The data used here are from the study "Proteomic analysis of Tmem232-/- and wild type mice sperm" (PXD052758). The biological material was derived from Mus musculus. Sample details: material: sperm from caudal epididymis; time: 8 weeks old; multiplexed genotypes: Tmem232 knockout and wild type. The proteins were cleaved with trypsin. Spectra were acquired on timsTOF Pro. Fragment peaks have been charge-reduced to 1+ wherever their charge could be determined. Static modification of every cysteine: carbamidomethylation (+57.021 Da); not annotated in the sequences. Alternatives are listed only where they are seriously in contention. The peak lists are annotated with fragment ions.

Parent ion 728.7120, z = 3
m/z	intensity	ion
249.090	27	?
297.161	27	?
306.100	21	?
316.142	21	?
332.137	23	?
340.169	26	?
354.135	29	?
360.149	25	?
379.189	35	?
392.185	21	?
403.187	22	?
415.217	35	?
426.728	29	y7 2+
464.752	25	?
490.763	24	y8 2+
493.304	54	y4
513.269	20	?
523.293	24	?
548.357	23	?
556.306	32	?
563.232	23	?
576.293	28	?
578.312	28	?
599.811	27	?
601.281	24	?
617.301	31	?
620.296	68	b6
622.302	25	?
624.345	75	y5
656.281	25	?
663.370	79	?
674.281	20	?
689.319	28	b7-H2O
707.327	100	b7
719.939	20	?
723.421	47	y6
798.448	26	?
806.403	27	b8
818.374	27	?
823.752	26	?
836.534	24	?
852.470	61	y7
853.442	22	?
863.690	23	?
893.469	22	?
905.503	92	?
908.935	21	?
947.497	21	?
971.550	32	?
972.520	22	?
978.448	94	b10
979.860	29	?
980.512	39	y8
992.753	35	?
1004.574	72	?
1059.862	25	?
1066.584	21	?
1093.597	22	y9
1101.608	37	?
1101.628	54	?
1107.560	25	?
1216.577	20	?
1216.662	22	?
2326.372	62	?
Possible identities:
1. AAEKGYSVGDLLQEVMKFAK, 99%
Mods: none | Theoretical neutral mass: 2183.1296 Da | Cleavages seen: 10 of 19 | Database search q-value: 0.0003 | Precursor neutral mass: 2183.114 Da